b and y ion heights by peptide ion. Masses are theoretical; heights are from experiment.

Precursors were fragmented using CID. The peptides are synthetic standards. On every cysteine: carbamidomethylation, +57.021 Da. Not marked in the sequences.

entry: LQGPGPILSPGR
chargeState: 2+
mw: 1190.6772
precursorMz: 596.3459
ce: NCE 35
mzs: [175.119, 232.140, 242.150, 299.171, 321.700, 329.193, 370.227, 396.224, 398.737, 416.225, 447.264, 453.246, 475.775, 529.309, 539.804, 550.298, 642.393, 663.382, 739.446, 776.466, 796.468, 863.499, 893.520, 950.542, 960.551, 1017.573, 1078.600]
intensities: [1, 1, 17, 10, 1, 19, 3, 1, 3, 33, 18, 3, 100, 18, 10, 1, 1, 7, 14, 14, 4, 11, 29, 84, 1, 1, 1]
label: ["y1", "y2", "b2", "b3", "y6++", "y3", "y7++", "b4", "y8++", "y4", "y9++", "b5", "y10++", "y5", "y11++", "b6", "y6", "b7", "y7", "b8", "y8", "b9", "y9", "y10", "b10", "b11", "y11"]

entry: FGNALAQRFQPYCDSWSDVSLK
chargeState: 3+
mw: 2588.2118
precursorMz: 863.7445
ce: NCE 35
mzs: [260.197, 281.166, 319.140, 324.682, 347.229, 390.177, 446.297, 461.237, 503.261, 503.267, 518.751, 561.324, 567.296, 574.298, 598.766, 615.823, 648.356, 680.298, 697.354, 702.357, 728.824, 777.370, 792.854, 834.436, 834.883, 858.458, 878.399, 921.468, 944.438, 971.439, 1005.526, 1008.468, 1014.955, 1036.495, 1043.986, 1072.468, 1100.528, 1122.002, 1133.585, 1136.047, 1196.525, 1222.060, 1230.638, 1359.589, 1393.701, 1456.641, 1553.732, 1584.700, 1668.759, 1755.791, 1941.870]
intensities: [1, 1, 3, 1, 3, 3, 4, 1, 8, 8, 1, 2, 27, 2, 1, 2, 10, 2, 10, 2, 100, 10, 5, 11, 11, 3, 1, 9, 15, 5, 9, 26, 1, 11, 79, 7, 41, 3, 49, 10, 13, 5, 1, 2, 1, 37, 1, 1, 1, 1, 1]
label: ["y2", "y5++", "b3", "y6++", "y3", "b4", "y4", "y8++", "b5", "b9++", "y9++", "y5", "b10++", "b6", "y10++", "b11++", "y6", "y11++", "b12++", "b7", "y12++", "b13++", "y13++", "y7", "b14++", "b8", "b15++", "y8", "y15++", "b16++", "b9", "y16++", "b17++", "y9", "y17++", "b18++", "y18++", "b19++", "b10", "y19++", "y10", "b21++", "b11", "y11", "b12", "y12", "b13", "y13", "b14", "b15", "b16"]

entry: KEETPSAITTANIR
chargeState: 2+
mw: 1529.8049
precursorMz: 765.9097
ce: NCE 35
mzs: [258.145, 288.203, 372.182, 387.187, 402.246, 430.253, 473.283, 479.248, 488.235, 522.296, 565.290, 572.820, 574.331, 585.288, 622.312, 637.341, 672.320, 675.378, 701.862, 743.357, 788.462, 856.441, 859.500, 946.532, 957.489, 1043.584, 1058.536, 1129.573, 1144.632, 1243.616, 1273.675, 1356.701, 1402.717]
intensities: [7, 2, 1, 7, 3, 1, 4, 1, 11, 6, 1, 57, 8, 2, 1, 7, 9, 26, 10, 26, 16, 8, 26, 7, 3, 100, 1, 2, 18, 1, 17, 7, 11]
label: ["b2", "y2", "b7++", "b3", "y3", "y8++", "y4", "b9++", "b4", "y10++", "b11++", "y11++", "y5", "b5", "b12++", "y12++", "b6", "y6", "y13++", "b7", "y7", "b8", "y8", "y9", "b9", "y10", "b10", "b11", "y11", "b12", "y12", "b13", "y13"]

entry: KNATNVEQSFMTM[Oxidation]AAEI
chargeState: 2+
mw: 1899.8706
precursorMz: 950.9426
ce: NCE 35
mzs: [314.182, 332.182, 403.219, 415.230, 443.225, 529.273, 550.254, 560.275, 628.341, 651.302, 676.319, 749.837, 757.384, 782.342, 785.355, 820.874, 885.395, 885.442, 929.411, 972.474, 1016.443, 1119.543, 1144.501, 1250.583, 1273.544, 1351.631, 1372.612, 1486.655, 1498.667, 1569.704, 1587.703, 1640.741, 1658.740, 1772.783]
intensities: [2, 2, 4, 1, 3, 2, 4, 1, 16, 8, 3, 5, 17, 8, 21, 57, 100, 100, 23, 6, 8, 10, 9, 10, 11, 6, 3, 1, 11, 8, 1, 4, 1, 1]
label: ["b3", "y3", "y4", "b4", "b8++", "b5", "y5", "b10++", "b6", "y6", "b12++", "b13++", "b7", "y7", "b14++", "b15++", "b16++", "b8", "y8", "b9", "y9", "b10", "y10", "b11", "y11", "b12", "y12", "y13", "b13", "b14", "y14", "b15", "y15", "y16"]

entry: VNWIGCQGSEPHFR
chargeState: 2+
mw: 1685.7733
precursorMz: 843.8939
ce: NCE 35
mzs: [322.187, 400.198, 415.201, 459.246, 479.230, 513.282, 556.299, 559.246, 570.303, 587.757, 644.299, 683.304, 685.342, 730.334, 737.338, 772.374, 794.360, 829.395, 858.393, 915.414, 957.454, 1002.446, 1117.484, 1131.489, 1174.506, 1228.542, 1287.590, 1365.600, 1473.669, 1512.669]
intensities: [6, 19, 2, 4, 5, 8, 75, 8, 5, 10, 16, 2, 12, 13, 50, 8, 18, 43, 6, 3, 19, 2, 19, 16, 100, 1, 21, 11, 2, 17]
label: ["y2", "b3", "y7++", "y3", "y8++", "b4", "y4", "y9++", "b5", "y10++", "y11++", "b12++", "y5", "b6", "y12++", "y6", "y13++", "y7", "b7", "b8", "y8", "b9", "y9", "b10", "y10", "b11", "y11", "b12", "y12", "b13"]

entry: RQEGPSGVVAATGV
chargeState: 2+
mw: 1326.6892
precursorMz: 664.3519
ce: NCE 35
mzs: [276.155, 285.167, 347.193, 406.206, 414.210, 418.230, 455.741, 471.231, 491.259, 517.298, 526.778, 568.284, 577.302, 605.812, 616.366, 655.316, 673.388, 712.337, 760.420, 811.406, 857.473, 910.474, 914.494, 981.511, 1043.537, 1052.548, 1153.596, 1171.595, 1210.617]
intensities: [13, 1, 8, 1, 4, 13, 2, 2, 14, 18, 37, 18, 100, 20, 2, 92, 1, 2, 1, 21, 2, 41, 3, 28, 1, 36, 2, 1, 1]
label: ["y3", "b2", "y4", "b8++", "b3", "y5", "b9++", "b4", "b10++", "y6", "b11++", "b5", "b12++", "b13++", "y7", "b6", "y8", "b7", "y9", "b8", "y10", "b9", "y11", "b10", "y12", "b11", "b12", "y13", "b13"]

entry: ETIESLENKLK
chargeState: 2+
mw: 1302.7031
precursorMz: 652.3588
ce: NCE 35
mzs: [231.098, 260.197, 316.192, 344.182, 388.292, 416.250, 473.224, 480.772, 502.335, 522.764, 537.314, 560.256, 579.306, 587.838, 631.377, 673.340, 744.461, 802.383, 831.493, 916.426, 960.536, 1044.521, 1073.620, 1157.605, 1174.668]
intensities: [4, 8, 1, 3, 4, 10, 6, 11, 26, 1, 57, 2, 3, 29, 36, 2, 30, 3, 100, 2, 59, 7, 18, 22, 1]
label: ["b2", "y2", "y5++", "b3", "y3", "y7++", "b4", "y8++", "y4", "b9++", "y9++", "b5", "b10++", "y10++", "y5", "b6", "y6", "b7", "y7", "b8", "y8", "b9", "y9", "b10", "y10"]

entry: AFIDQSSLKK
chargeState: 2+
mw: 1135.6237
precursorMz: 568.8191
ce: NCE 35
mzs: [219.113, 275.208, 332.197, 345.711, 388.292, 403.224, 447.224, 459.766, 475.324, 495.766, 533.301, 562.356, 575.282, 662.314, 690.414, 749.346, 805.441, 862.430, 918.525, 990.525, 1065.594]
intensities: [43, 6, 6, 4, 4, 8, 17, 100, 10, 1, 38, 17, 1, 4, 57, 3, 99, 12, 72, 7, 1]
label: ["b2", "y2", "b3", "y6++", "y3", "y7++", "b4", "y8++", "y4", "b9++", "y9++", "y5", "b5", "b6", "y6", "b7", "y7", "b8", "y8", "b9", "y9"]

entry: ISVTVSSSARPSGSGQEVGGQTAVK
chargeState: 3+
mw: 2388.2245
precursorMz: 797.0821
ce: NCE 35
mzs: [246.181, 300.192, 317.218, 330.687, 380.222, 401.239, 418.266, 444.743, 494.775, 500.308, 508.772, 537.283, 543.301, 546.325, 580.799, 587.340, 603.346, 609.310, 615.328, 652.826, 658.844, 660.367, 674.372, 687.355, 701.352, 751.384, 759.436, 761.404, 779.403, 814.921, 815.905, 832.441, 888.479, 893.950, 922.461, 988.542, 1016.537, 1037.014, 1073.559, 1160.591, 1172.627, 1217.612, 1229.648, 1304.644, 1316.680, 1401.697, 1501.760]
intensities: [1, 1, 1, 1, 1, 4, 2, 1, 3, 9, 2, 1, 2, 1, 1, 3, 8, 2, 1, 1, 2, 42, 1, 2, 100, 9, 23, 3, 36, 39, 26, 2, 9, 6, 1, 54, 1, 9, 5, 1, 2, 1, 1, 1, 2, 6, 1]
label: ["y2", "b3", "y3", "y7++", "y8++", "b4", "y4", "y9++", "b10++", "b5", "y10++", "y11++", "b11++", "y5", "y12++", "b6", "y6", "y13++", "b13++", "y14++", "b14++", "y7", "b7", "b15++", "y15++", "b16++", "y8", "b8", "y16++", "y17++", "b17++", "b9", "y9", "b19++", "b20++", "b10", "y10", "b22++", "y11", "y12", "b12", "y13", "b13", "y14", "b14", "y15", "b16"]

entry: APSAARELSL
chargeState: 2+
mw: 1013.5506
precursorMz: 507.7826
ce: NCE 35
mzs: [169.097, 219.134, 256.129, 277.656, 309.184, 327.166, 332.218, 342.177, 344.703, 380.222, 398.719, 423.738, 442.235, 461.261, 472.264, 554.305, 617.362, 683.347, 688.399, 759.436, 796.431, 846.468, 883.463, 943.521]
intensities: [7, 33, 6, 1, 3, 6, 2, 1, 1, 2, 20, 12, 44, 2, 100, 6, 12, 6, 25, 15, 54, 44, 14, 1]
label: ["b2", "y2", "b3", "b6++", "y5++", "b4", "y3", "b7++", "y6++", "y7++", "b8++", "y8++", "b9++", "y4", "y9++", "b6", "y5", "b7", "y6", "y7", "b8", "y8", "b9", "y9"]

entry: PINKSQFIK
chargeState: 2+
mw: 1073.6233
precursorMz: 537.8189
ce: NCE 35
mzs: [211.144, 227.145, 260.197, 268.166, 325.187, 334.690, 407.265, 408.224, 432.751, 453.282, 464.766, 489.293, 622.356, 668.373, 750.451, 815.441, 864.494, 928.525, 977.578]
intensities: [15, 1, 8, 1, 15, 1, 11, 7, 19, 20, 10, 25, 50, 12, 24, 18, 100, 42, 5]
label: ["b2", "b4++", "y2", "y4++", "b3", "b6++", "y3", "b7++", "y7++", "b4", "b8++", "y8++", "y5", "b6", "y6", "b7", "y7", "b8", "y8"]